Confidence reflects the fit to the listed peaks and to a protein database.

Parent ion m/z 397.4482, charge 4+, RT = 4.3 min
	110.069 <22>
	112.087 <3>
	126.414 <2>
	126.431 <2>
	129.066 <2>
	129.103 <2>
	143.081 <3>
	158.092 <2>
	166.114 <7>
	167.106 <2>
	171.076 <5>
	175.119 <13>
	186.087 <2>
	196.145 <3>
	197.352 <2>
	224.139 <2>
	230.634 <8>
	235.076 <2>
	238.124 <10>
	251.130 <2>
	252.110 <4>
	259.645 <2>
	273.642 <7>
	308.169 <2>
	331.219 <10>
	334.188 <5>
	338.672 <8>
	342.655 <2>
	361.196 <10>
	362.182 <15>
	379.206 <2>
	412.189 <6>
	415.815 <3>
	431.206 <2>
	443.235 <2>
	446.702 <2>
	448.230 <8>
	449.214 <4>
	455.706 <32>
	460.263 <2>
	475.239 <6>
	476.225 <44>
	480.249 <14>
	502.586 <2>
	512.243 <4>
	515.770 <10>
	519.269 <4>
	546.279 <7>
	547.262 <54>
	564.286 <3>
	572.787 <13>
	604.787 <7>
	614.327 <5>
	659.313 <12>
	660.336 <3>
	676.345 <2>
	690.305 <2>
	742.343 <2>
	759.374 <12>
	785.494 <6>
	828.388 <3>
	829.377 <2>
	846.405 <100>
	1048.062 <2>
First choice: QIHNALSM[+15.9949]SEERR
Match probability: 99%
Lower-ranked matches: none
PTMs: oxidation on M8
Calculated monoisotopic mass: 1585.7631 Da
Error: +0.4 ppm
Matched intensity: 84%
Bonds covered: 9 of 12
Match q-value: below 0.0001
Observed mass: 1585.764 Da
Ion assignments: 175.119 -> y1, 331.219 -> y2, 166.114 -> y2²⁺, 460.263 -> y3, 230.634 -> y3²⁺, 676.345 -> y5, 338.672 -> y5²⁺, 412.189 -> y6²⁺, 455.706 -> y7²⁺, 512.243 -> y8²⁺, 604.787 -> y10²⁺, 449.214 -> y11³⁺, 379.206 -> b3, 564.286 -> b5, 158.092 -> y1-NH3, 443.235 -> y3-NH3, 659.313 -> y5-NH3, 759.374 -> y6-CH4SO, 846.405 -> y7-CH4SO, 446.702 -> y7-H2O²⁺, 480.249 -> y8-CH4SO²⁺, 572.787 -> y10-CH4SO²⁺, 224.139 -> b2-H2O, 361.196 -> b3-H2O, 362.182 -> b3-NH3, 475.239 -> b4-H2O, 476.225 -> b4-NH3, 238.124 -> b4-H2O²⁺, 546.279 -> b5-H2O, 547.262 -> b5-NH3, 273.642 -> b5-H2O²⁺, 660.336 -> b6-NH3, 186.087 -> NA internal, 235.076 -> SM[+15.9949] internal, 252.110 -> HN internal, 110.069 -> immonium H, 112.087 -> immonium R-NH3

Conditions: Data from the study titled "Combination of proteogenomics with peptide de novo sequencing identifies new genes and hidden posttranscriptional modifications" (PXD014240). The sample derives from Sordaria macrospora. Sample details: strain: R19027 (wild type); genotype: wild type; genome: PRJNA391581; material: mycelium; time: 7 days; medium: BMM liquid medium; method: trypsin digestion, pH 8. Proteolytic enzyme: trypsin.